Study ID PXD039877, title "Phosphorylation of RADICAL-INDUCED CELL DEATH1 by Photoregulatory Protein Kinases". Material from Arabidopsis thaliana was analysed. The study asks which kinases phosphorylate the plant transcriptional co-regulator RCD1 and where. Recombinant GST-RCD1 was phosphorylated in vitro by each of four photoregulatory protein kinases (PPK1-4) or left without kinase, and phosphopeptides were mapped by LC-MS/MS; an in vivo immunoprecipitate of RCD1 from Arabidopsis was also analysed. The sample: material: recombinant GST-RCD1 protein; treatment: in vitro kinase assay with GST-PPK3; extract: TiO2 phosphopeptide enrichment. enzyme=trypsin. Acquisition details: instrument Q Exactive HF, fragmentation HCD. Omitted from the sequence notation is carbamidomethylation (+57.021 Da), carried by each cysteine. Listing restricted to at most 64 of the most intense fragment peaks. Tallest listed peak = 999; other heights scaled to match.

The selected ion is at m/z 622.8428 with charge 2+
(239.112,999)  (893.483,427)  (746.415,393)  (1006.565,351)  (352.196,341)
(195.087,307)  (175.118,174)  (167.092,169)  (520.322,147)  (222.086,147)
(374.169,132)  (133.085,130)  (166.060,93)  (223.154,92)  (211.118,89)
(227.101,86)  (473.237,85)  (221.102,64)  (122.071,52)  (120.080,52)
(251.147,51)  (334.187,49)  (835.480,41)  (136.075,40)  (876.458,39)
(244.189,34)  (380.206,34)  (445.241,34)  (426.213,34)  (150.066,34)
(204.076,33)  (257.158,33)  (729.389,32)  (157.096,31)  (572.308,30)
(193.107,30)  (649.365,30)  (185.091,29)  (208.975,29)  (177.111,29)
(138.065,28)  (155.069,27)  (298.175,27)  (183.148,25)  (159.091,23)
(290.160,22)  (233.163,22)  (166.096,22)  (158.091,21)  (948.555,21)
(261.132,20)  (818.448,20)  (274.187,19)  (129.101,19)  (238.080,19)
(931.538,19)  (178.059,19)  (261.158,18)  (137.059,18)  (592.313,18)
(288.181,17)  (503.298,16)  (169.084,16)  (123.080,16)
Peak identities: 175.118: y1 +R, 274.187: y2 +V, 520.322: y4 +FV, 649.365: y5 +E, 746.415: y6 +P, 893.483: y7 +F, 1006.565: y8 +I, 239.112: b2 +TH, 352.196: b3 +I, 158.091: y1-NH3, 257.158: y2-NH3, 503.298: y4-NH3, 729.389: y6-NH3, 876.458: y7-NH3, 221.102: b2-H2O, 334.187: b3-H2O, 211.118: a2, 223.154: internal HI-CO, 227.101: internal PE, 233.163: internal IF-CO, 251.147: internal HI, 261.158: internal IF, 374.169: internal FPE, 473.237: internal PEFV, 572.308: internal PEFVV, 120.080: imm. F
Interpretation: THIFPEFVVR [0.99]
Molecular formula: C60H89N15O14 | Monoisotopic mass: 1243.6713 Da